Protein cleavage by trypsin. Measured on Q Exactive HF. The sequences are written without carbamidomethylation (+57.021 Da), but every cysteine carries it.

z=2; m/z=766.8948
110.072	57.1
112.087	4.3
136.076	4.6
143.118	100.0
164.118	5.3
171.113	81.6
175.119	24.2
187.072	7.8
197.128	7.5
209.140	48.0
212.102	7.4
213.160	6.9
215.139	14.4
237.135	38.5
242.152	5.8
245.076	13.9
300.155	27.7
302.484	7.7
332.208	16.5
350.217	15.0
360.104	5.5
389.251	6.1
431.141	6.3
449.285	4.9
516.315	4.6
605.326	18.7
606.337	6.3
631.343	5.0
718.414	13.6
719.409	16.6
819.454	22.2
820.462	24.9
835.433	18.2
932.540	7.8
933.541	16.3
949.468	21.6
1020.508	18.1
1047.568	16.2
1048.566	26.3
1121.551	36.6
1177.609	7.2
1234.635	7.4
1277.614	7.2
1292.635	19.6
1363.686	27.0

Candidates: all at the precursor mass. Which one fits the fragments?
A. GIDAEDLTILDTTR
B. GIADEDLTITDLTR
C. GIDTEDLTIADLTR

(B)
Matched fragment ions of the b and y series: 7 for A, 9 for B and 3 for C.

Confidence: near certain, 99%
Peak annotations:
175.119	y(1)
389.251	y(3)
605.326	y(5)
718.414	y(6)
819.454	y(7)
932.540	y(8)
1047.568	y(9)
171.113	b(2)
242.152	b(3)
143.118	a(2)
360.104	internal DED
431.141	internal ADED
112.087	imm(R-NH3)
Likely co-fragmented peptide: AVEITANGFDDIIR/2 at m/z 767.40, with b(3) 300.155, y(4) 516.315, y(5) 631.343, y(7) 835.433, y(8) 949.468, y(9) 1020.508, y(11) 1234.635, y(12) 1363.686